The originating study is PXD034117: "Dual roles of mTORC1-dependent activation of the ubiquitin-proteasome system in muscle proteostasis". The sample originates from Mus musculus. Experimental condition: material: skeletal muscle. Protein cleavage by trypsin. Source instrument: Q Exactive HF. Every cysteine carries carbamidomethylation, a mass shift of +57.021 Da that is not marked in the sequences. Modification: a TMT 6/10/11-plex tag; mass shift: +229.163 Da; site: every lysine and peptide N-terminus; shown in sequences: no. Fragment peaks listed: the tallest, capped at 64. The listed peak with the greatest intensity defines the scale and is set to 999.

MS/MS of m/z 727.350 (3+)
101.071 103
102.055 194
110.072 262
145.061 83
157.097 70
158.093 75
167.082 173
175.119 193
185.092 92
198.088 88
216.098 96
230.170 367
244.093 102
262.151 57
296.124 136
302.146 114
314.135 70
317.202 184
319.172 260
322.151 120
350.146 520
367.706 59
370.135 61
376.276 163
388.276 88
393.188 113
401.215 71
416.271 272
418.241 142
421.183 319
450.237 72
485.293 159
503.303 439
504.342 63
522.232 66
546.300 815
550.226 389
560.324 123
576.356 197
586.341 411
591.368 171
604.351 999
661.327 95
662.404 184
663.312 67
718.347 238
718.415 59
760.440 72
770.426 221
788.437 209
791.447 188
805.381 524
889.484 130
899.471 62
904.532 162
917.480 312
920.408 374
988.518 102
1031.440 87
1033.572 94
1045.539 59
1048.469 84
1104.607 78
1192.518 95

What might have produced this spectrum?
SVSTPSEAGSQDSGDGAVGSR
Assignment confidence: 99%

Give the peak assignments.
Q immonium 101.071, E immonium 102.055, GS internal 145.061, VG internal 157.097, y1-NH3+ 158.093, PS-H2O internal 167.082, y1+ 175.119, PS internal 185.092, SQ-H2O internal 198.088, SQ internal 216.098, tag ion 230.170, QD internal 244.093, y2+ 262.151, PSE-H2O internal 296.124, y3-NH3+ 302.146, PSE internal 314.135, b1+ 317.202, y3+ 319.172, a2+ 388.276, y4-NH3+ 401.215, b2+ 416.271, y4+ 418.241, b3-H2O+ 485.293, b3+ 503.303, y6+ 546.300, a4+ 576.356, b4-H2O+ 586.341, b4+ 604.351, y7+ 661.327, y8+ 718.347, a6+ 760.440, b6-H2O+ 770.426, b6+ 788.437, y9+ 805.381, a7+ 889.484, b7-H2O+ 899.471, b7+ 917.480, y10+ 920.408, b8+ 988.518, y11-NH3+ 1031.440, b9+ 1045.539, y11+ 1048.469, y13+ 1192.518